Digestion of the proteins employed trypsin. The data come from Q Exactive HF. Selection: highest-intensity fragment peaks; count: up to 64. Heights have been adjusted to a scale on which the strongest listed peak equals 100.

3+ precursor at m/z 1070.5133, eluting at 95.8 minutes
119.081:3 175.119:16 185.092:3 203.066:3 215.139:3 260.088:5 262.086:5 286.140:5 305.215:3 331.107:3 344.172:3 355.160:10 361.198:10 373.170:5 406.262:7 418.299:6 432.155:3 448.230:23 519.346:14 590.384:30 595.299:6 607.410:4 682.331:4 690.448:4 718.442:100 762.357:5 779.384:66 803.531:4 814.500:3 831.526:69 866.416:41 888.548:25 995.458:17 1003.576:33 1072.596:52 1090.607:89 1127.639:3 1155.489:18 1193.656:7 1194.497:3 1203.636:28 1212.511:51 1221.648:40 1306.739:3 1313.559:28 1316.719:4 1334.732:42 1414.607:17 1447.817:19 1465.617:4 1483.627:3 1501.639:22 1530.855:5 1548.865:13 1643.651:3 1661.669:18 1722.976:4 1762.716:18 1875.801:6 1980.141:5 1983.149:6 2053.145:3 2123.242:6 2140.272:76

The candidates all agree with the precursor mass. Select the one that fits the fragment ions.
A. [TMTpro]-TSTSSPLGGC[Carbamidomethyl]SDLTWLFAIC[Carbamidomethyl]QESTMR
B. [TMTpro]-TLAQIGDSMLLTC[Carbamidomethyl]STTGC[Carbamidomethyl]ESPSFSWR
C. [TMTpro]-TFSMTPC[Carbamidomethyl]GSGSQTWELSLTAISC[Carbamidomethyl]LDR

Answer: B, [TMTpro]-TLAQIGDSMLLTC[Carbamidomethyl]STTGC[Carbamidomethyl]ESPSFSWR. b and y ion matches: 2 for A, 28 for B and 2 for C.

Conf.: very high, 99%
Ions assigned:
- y1 +R, 175.12
- y2 +W, 361.20
- y3 +S, 448.23
- y4 +F, 595.30
- y5 +S, 682.33
- y6 +P, 779.38
- y7 +S, 866.42
- y8 +E, 995.46
- y9 +C[Carbamidomethyl], 1155.49
- y10 +G, 1212.51
- y11 +T, 1313.56
- y12 +T, 1414.61
- y13 +S, 1501.64
- y14 +C[Carbamidomethyl], 1661.67
- y15 +T, 1762.72
- y16 +L, 1875.80
- b1 +[TMTpro]-T, 406.26
- b2 +L, 519.35
- b3 +A, 590.38
- b4 +Q, 718.44
- b5 +I, 831.53
- b6 +G, 888.55
- b7 +D, 1003.58
- b8 +S, 1090.61
- b9 +M, 1221.65
- b10 +L, 1334.73
- b11 +L, 1447.82
- b12 +T, 1548.87
- y2-17, 344.17
- y6-17, 762.36
- y10-18, 1194.50
- y13-18, 1483.63
- y14-18, 1643.65
- b5-17, 814.50
- b8-18, 1072.60
- b9-18, 1203.64
- b10-18, 1316.72
- b12-18, 1530.86
- a4, 690.45
- a5, 803.53
- a9, 1193.66
- a10, 1306.74
- SP internal, 185.09
- DS internal, 203.07
- LT internal, 215.14
- GDS internal, 260.09
- TC[Carbamidomethyl] internal, 262.09
- IGD internal, 286.14
- IGDS internal, 373.17
- intact tag, 305.22